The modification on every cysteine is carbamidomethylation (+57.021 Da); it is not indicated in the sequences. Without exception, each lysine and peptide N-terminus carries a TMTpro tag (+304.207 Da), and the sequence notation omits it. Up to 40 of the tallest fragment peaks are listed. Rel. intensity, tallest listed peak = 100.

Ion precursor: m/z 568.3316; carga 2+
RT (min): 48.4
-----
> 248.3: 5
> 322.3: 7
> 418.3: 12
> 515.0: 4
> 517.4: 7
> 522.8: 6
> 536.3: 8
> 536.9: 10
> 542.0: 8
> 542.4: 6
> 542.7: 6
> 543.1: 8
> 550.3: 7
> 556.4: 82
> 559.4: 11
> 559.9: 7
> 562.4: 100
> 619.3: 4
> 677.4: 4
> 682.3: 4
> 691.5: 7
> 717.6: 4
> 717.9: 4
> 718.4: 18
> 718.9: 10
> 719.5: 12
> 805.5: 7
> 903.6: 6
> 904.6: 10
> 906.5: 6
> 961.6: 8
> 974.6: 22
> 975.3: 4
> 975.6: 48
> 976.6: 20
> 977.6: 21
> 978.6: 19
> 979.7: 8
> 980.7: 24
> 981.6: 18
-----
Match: IVCQVGR
Confidence in the match: 0.90
Not ruled out: n/a
Theoretical neutral mass: 1134.6504 Da | Precursor error: -1.5 ppm | Bonds covered: 6 of 6 | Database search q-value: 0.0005 | Residues the ladder does not order: none
Ion assignments: [(718.4, "y6"), (418.3, "b1"), (559.4, "parent-H2O^2"), (904.6, "b5"), (961.6, "b6"), (805.5, "b4"), (517.4, "b2"), (619.3, "y5"), (677.4, "b3")]

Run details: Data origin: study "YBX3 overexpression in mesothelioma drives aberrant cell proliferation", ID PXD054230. organism=Homo sapiens. Recorded for this sample: material: cultured cells; extract: OOPS interface (RNA-bound proteins); mixed conditions: mesothelioma patient-derived cell lines 7T, 8T, 13T and healthy primary control cells. Protease: trypsin. Mass spectrometer: Orbitrap Fusion Lumos. Fragmentation method: CID. Low-resolution MS/MS; allow 0.5 m/z on fragment masses.